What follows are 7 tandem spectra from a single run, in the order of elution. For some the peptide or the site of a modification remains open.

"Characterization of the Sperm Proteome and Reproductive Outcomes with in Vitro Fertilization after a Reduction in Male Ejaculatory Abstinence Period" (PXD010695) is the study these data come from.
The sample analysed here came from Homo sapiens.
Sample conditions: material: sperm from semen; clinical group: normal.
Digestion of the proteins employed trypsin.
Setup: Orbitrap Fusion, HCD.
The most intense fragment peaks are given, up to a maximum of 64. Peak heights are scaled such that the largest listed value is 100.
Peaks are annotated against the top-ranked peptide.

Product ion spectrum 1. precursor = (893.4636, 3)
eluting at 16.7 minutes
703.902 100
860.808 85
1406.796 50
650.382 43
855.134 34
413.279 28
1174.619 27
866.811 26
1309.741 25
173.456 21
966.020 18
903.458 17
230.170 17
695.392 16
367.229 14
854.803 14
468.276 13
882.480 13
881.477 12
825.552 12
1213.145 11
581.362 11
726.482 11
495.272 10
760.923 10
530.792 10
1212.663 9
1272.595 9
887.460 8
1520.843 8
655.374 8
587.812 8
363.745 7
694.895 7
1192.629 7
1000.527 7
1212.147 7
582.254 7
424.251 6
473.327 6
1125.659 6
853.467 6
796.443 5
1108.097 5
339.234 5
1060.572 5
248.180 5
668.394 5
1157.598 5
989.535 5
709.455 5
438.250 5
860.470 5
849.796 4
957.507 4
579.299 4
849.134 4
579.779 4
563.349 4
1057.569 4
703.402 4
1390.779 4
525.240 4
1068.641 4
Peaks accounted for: 473.327 y2 +PK(tmt) | 726.482 y4 +PR | 363.745 y4^2+ | 825.552 y5 +V | 413.279 y5^2+ | 1068.641 y7 +QD | 1125.659 y8 +G | 1309.741 y10 +PS | 655.374 y10^2+ | 1406.796 y11 +P | 703.902 y11^2+ | 1520.843 y12 +N | 760.923 y12^2+ | 796.443 y13^2+ +A | 853.467 y14^2+ +N | 966.020 y16^2+ +PQ | 367.229 b1 +(tmt)-H | 468.276 b2 +T | 581.362 b3 +L | 579.779 b8^2+ | 1272.595 b9 +N | 709.455 y4-17 | 694.895 y11-18^2+ | 695.392 y11-17^2+ | 957.507 y16-17^2+ | 1000.527 y17-98^2+ | 563.349 b3-18 | 650.382 b4-98 | 438.250 b6-98^2+ | 989.535 b7-98 | 495.272 b7-98^2+ | 1060.572 b8-98 | 530.792 b8-98^2+ | 1174.619 b9-98 | 587.812 b9-98^2+ | 339.234 a1 | 860.808 parent-98^3+ | 887.460 parent-18^3+ | 525.240 int. PQNAN | 582.254 int. PPSGQD | 230.170 intact tag
Possible identities:
- (tmt)-HTLS(ph)PQNANPPSGQDVPRPK(tmt) (confidence 98%)

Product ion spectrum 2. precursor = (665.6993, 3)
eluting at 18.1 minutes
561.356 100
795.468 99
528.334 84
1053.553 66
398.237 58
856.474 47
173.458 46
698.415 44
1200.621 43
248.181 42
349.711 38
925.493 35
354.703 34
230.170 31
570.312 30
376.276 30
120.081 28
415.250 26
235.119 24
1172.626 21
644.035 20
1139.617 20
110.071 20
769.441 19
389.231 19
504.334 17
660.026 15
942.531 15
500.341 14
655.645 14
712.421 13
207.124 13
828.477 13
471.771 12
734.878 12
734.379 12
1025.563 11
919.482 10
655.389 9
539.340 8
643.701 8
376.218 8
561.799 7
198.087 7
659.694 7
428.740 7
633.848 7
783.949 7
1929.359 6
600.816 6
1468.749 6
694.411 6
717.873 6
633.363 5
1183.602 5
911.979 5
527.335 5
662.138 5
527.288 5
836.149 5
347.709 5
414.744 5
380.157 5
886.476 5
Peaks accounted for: 376.276 y1 +K(tmt) | 504.334 y2 +Q | 561.356 y3 +G | 698.415 y4 +H | 349.711 y4^2+ | 795.468 y5 +P | 398.237 y5^2+ | 942.531 y6 +F | 471.771 y6^2+ | 1139.617 y8 +S(-h2o)Q | 570.312 y8^2+ | 734.379 y12^2+ | 415.250 b2 +(tmt)-GQ | 528.334 b3 +L | 712.421 b5 +PS | 769.441 b6 +G | 856.474 b7 +S | 925.493 b8 +S(-h2o) | 1053.553 b9 +Q | 1200.621 b10 +F | 717.873 b12^2+ +PH | 527.288 y7-17^2+ | 561.799 y8-17^2+ | 694.411 b5-18 | 1183.602 b10-17 | 500.341 a3 | 828.477 a7 | 1025.563 a9 | 1172.626 a10 | 659.694 parent-18^3+ | 660.026 parent-17^3+ | 198.087 int. S(-h2o)Q | 207.124 int. PH-28 | 235.119 int. PH | 110.071 imm H | 120.081 imm F | 230.170 intact tag | 734.878 y12^2+ iso1
Possible identities:
- (tmt)-GQLPSGSS(-h2o)QFPHGQK(tmt) (confidence 90%)

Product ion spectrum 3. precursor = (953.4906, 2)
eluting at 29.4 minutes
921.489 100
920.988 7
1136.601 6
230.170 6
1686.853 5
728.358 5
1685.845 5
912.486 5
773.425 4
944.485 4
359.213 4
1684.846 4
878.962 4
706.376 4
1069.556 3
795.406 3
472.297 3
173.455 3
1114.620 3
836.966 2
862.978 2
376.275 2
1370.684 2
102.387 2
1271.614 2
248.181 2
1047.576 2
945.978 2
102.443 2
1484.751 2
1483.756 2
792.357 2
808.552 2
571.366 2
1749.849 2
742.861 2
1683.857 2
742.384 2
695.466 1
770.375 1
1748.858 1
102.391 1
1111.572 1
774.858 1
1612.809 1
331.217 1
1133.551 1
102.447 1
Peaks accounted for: 376.275 y1 +K(tmt) | 770.375 y4 +SC(cam)M(ox) | 1133.551 y7 +LID(na) | 359.213 b1 +(tmt)-E | 472.297 b2 +I | 571.366 b3 +V | 773.425 b5 +SD | 1136.601 b8 +LID(na) | 706.376 y4-64 | 1069.556 y7-64 | 1271.614 y9-64 | 1370.684 y10-64 | 1483.756 y11-64 | 331.217 a1 | 921.489 parent-64^2+ | 944.485 parent-18^2+ | 230.170 intact tag | 1484.751 y11-64 iso1
Possible identities:
- (tmt)-EIVSDLIDSC(cam)M(ox)K(tmt) and a sodium ion in place of a proton (+21.982 Da), position not fixed by the fragments (confidence 40%)
- something else (confidence 60%)

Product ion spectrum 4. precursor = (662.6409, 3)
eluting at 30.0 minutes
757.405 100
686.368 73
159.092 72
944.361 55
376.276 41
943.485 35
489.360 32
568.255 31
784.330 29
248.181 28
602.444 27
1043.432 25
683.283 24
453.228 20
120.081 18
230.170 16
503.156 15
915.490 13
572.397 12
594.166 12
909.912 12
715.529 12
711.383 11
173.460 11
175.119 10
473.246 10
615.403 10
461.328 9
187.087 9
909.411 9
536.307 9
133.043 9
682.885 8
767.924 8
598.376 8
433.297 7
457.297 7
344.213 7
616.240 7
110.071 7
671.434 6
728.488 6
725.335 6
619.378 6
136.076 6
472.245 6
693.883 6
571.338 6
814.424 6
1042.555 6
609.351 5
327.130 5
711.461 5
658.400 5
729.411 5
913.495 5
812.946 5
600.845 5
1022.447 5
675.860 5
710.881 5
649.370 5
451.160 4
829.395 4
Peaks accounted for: 175.119 y1 +R | 453.228 y3 +MF | 568.255 y4 +D | 683.283 y5 +N(deam) | 784.330 y6 +T | 944.361 y7 +C(cam) | 1043.432 y8 +V | 344.213 b1 +(tmt)-N | 457.297 b2 +I | 571.338 b3 +N | 686.368 b4 +D | 757.405 b5 +A | 943.485 b6 +W | 1042.555 b7 +V | 729.411 a5 | 915.490 a6 | 120.081 imm F | 133.043 imm C(cam) | 159.092 imm W | 230.170 intact tag
Possible identities:
- (tmt)-NINDAWVC(cam)TN(deam)DMFR (confidence 99%)

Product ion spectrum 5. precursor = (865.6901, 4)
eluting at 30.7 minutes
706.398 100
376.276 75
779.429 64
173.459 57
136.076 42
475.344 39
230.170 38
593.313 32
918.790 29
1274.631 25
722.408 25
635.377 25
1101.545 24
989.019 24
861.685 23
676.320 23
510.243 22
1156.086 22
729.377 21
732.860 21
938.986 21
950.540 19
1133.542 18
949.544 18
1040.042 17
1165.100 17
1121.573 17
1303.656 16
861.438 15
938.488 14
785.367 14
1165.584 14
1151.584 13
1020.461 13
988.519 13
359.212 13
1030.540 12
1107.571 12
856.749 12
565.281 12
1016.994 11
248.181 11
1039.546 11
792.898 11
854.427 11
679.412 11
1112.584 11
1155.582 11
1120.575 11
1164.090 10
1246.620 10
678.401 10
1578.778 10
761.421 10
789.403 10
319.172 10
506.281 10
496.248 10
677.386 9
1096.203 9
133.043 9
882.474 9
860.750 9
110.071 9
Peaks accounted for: nothing assigned
Possible identities: unidentified

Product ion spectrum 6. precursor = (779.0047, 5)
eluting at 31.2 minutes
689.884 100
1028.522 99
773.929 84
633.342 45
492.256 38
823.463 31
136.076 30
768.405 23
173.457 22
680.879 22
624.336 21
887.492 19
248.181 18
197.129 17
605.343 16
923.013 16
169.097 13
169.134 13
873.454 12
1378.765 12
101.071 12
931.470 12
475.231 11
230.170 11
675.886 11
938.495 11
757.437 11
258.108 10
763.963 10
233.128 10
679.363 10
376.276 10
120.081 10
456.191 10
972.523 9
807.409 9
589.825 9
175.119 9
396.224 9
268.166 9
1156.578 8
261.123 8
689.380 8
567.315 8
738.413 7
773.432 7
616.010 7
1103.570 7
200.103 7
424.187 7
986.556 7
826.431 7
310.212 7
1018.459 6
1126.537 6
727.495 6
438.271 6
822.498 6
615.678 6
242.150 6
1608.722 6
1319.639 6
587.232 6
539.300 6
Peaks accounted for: 175.119 y1 +R | 492.256 y4 +PGY | 605.343 y5 +L | 768.405 y6 +Y | 931.470 y7 +Y | 1028.522 y8 +P | 1156.578 y9 +Q | 1319.639 y10 +Y | 1608.722 y12 +EC(cam) | 539.300 b5^2+ | 589.825 b6^2+ +T | 633.342 b7^2+ +S | 1378.765 b8 +L | 689.884 b8^2+ | 738.413 b9^2+ +P | 773.929 b10^2+ +A | 823.463 b11^2+ +V | 887.492 b12^2+ +Q | 923.013 b13^2+ +A | 475.231 y4-17 | 624.336 b7-18^2+ | 680.879 b8-18^2+ | 169.097 int. PA | 169.134 int. PV-28 | 197.129 int. PV | 200.103 int. QA | 233.128 int. PY-28 | 242.150 int. IQ | 258.108 int. QE | 261.123 int. PY | 268.166 int. PAV | 310.212 int. PVI | 396.224 int. PAVQ | 424.187 int. PYY | 438.271 int. PVIQ | 567.315 int. PVIQE | 101.071 imm Q | 136.076 imm Y | 230.170 intact tag
Possible identities:
- (tmt)-K(tmt)C(cam)C(cam)GLTSLPAVQAPVIQEC(cam)YQPYYLPGYR picked at isotope +1 (confidence 98%)

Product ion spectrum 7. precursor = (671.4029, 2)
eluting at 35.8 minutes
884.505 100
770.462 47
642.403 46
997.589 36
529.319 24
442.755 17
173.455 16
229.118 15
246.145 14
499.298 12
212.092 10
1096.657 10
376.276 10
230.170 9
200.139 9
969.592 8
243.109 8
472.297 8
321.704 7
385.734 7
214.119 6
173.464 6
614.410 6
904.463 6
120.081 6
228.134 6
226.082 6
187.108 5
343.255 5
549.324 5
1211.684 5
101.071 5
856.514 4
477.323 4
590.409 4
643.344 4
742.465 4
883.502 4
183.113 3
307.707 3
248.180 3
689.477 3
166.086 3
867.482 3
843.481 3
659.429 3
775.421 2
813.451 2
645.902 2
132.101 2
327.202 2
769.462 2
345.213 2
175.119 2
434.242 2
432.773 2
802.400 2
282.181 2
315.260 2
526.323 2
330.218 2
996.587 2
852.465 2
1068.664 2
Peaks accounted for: 132.101 y1 +L | 246.145 y2 +N | 345.213 y3 +V | 343.255 b1 +(tmt)-I | 472.297 b2 +E | 529.319 b3 +G | 642.403 b4 +L | 770.462 b5 +Q | 884.505 b6 +N | 997.589 b7 +L | 1096.657 b8 +V | 228.134 y2-18 | 229.118 y2-17 | 327.202 y3-18 | 867.482 b6-17 | 315.260 a1 | 614.410 a4 | 742.465 a5 | 856.514 a6 | 969.592 a7 | 1068.664 a8 | 214.119 int. VN | 243.109 int. QN | 101.071 imm Q | 230.170 intact tag
Possible identities:
- (tmt)-IEGLQNLVNL (confidence 99%)